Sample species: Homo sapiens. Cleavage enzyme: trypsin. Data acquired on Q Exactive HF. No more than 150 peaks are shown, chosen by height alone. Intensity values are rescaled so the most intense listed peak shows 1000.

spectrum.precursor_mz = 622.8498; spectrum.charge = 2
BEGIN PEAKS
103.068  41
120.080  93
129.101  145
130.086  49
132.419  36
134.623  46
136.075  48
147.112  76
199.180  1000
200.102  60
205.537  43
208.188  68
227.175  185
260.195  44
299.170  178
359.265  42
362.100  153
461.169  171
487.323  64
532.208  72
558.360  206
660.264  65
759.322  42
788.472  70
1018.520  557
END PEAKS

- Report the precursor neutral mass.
  1243.685 Da, i.e. (m/z − 1.00728) × 2.

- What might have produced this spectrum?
  LIDDMVAQVLK
Estimated confidence: 0.99

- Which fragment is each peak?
  129.101 y(1)-H2O; 130.086 y(1)-NH3; 147.112 y(1); 199.180 a(2); 200.102 internal-AQ; 227.175 b(2); 260.195 y(2); 299.170 internal-VAQ; 359.265 y(3); 362.100 internal-DDM; 461.169 internal-DDMV; 487.323 y(4); 558.360 y(5); 788.472 y(7); 1018.520 y(9)

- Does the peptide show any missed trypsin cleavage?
  It has none.